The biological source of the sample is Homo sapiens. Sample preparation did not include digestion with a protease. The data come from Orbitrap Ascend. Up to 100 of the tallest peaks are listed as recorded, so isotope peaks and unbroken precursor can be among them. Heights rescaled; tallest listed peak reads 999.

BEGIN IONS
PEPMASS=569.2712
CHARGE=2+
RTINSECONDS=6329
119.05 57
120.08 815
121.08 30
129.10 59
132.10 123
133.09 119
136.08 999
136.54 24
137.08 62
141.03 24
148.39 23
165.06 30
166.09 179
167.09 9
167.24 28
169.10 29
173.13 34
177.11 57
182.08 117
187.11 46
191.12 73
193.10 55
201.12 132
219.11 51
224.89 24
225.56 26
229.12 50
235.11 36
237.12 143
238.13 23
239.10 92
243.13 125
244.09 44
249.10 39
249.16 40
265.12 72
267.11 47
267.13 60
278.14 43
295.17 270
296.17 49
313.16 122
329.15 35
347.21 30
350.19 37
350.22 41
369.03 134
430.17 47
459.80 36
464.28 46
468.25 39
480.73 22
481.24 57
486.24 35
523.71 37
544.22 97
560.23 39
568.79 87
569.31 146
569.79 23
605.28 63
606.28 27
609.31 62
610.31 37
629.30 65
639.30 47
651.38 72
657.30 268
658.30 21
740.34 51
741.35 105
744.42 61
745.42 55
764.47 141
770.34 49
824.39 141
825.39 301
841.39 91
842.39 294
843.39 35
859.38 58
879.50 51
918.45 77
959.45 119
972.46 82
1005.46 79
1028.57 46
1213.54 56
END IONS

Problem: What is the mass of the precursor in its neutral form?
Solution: (m/z − 1.00728) × 2 = 1136.528 Da.

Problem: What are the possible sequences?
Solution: EHYNIPAFF (very high)

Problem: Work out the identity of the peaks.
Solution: 120.08 is imm. F; 121.08 is imm. F isotope; 136.08 is imm. Y; 137.08 is imm. Y isotope; 166.09 is y_1; 167.09 is y_1 isotope; 169.10 is internal PA; 191.12 is internal AF-CO; 219.11 is internal AF; 249.10 is b_2-H2O; 267.11 is b_2; 313.16 is y_2; 329.15 is b_5^2; 430.17 is b_3; 481.24 is y_4; 544.22 is b_4; 629.30 is a_5; 639.30 is b_5-H2O; 657.30 is b_5; 658.30 is b_5 isotope; 825.39 is b_7; 972.46 is b_8

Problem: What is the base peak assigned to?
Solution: The peak at m/z 136.08 belongs to imm. Y, i.e. the immonium ion of tyrosine.